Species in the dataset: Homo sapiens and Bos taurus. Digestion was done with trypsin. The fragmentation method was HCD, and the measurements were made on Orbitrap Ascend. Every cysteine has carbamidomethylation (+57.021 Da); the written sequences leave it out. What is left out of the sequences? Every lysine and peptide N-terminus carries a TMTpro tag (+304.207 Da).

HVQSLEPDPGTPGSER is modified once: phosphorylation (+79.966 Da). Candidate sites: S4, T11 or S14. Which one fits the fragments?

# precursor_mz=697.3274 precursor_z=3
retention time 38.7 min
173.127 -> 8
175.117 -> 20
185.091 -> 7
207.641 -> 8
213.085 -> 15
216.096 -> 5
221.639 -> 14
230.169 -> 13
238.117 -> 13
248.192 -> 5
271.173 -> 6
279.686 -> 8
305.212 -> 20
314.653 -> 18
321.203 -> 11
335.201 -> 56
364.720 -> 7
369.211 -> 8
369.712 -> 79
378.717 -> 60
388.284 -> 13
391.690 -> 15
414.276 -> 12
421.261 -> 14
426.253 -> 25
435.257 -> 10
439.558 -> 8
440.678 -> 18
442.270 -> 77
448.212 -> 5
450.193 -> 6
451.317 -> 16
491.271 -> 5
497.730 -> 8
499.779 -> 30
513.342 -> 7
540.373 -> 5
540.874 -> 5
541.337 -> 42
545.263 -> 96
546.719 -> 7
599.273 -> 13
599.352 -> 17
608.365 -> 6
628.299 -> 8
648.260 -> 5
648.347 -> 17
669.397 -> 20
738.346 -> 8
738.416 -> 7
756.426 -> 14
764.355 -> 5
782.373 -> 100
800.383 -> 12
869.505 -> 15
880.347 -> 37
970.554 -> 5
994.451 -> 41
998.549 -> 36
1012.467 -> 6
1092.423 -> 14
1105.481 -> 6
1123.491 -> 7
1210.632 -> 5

There is a fit between y4 at 448.212 and y5 at 545.263 and T11, and none between y4 at 448.212 and y5 at 545.263 and S14. When tested against b4^2 at 378.717, y8 at 880.347 and b6 at 998.549, the placement at T11 holds and the placement at S4 does not. The modification lies on T11, hence HVQSLEPDPGT[Phospho]PGSER.

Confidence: 0.99
Annotated peaks:
- 175.117: y1
- 185.091: internal-PD-28
- 213.085: internal-PD
- 216.096: y4-17^2
- 221.639: b1^2
- 271.173: b2^2
- 305.212: whole tag
- 314.653: y6-98^2
- 335.201: b3^2
- 369.712: b4-18^2
- 378.717: b4^2
- 391.690: y8-98^2
- 414.276: a1
- 426.253: b5-18^2
- 435.257: b5^2
- 440.678: y8^2
- 442.270: b1
- 448.212: y4
- 497.730: y10-98^2
- 499.779: b6^2
- 513.342: a2
- 541.337: b2
- 545.263: y5
- 546.719: y10^2
- 628.299: y6-98
- 669.397: b3
- 738.416: b4-18
- 756.426: b4
- 764.355: b11-18^2
- 782.373: y8-98
- 869.505: b5
- 880.347: y8
- 970.554: a6
- 994.451: y10-98
- 998.549: b6
- 1092.423: y10
- 1123.491: y11-98
- 1210.632: b8